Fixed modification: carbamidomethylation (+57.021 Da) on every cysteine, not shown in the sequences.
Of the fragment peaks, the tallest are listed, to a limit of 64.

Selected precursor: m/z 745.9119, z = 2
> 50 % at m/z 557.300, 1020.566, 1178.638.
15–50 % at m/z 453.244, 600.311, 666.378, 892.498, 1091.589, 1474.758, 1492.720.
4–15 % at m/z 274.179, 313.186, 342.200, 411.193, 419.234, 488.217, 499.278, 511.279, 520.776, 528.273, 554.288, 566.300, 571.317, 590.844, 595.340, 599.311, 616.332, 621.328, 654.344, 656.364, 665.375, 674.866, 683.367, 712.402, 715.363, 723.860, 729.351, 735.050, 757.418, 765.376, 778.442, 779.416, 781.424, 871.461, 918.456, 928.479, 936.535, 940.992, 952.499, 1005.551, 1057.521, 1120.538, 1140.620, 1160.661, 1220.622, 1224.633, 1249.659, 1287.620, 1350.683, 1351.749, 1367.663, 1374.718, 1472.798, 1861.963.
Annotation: b4 = 313.186, y3 = 419.234, b6-H2O = 453.244, b7 = 528.273, y4 = 566.300, a8 = 571.317, b8 = 599.311, y12-H2O++ = 616.332, y5 = 665.375, y13++ = 674.866, b9 = 712.402, y6 = 779.416, y7 = 892.498, y9 = 1020.566, y10 = 1091.589, y11 = 1178.638, y12 = 1249.659
Sequence: AAVASAGALNVFLMR (prob. 0.99)
Modifications: none
Theoretical neutral mass: 1489.8075 Da
Error: +1.2 ppm
Share of listed intensity explained: 44%
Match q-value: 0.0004
Specificity: one end was not made by the enzyme
Order not shown by the fragments: L13-R15

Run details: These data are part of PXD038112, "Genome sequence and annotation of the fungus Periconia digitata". Organism of origin: Periconia digitata. Sample details: strain: Y3 (CNCM I-4278); material: mycelium. The enzyme used for digestion was trypsin. The mass spectrometer used for acquisition was timsTOF Pro.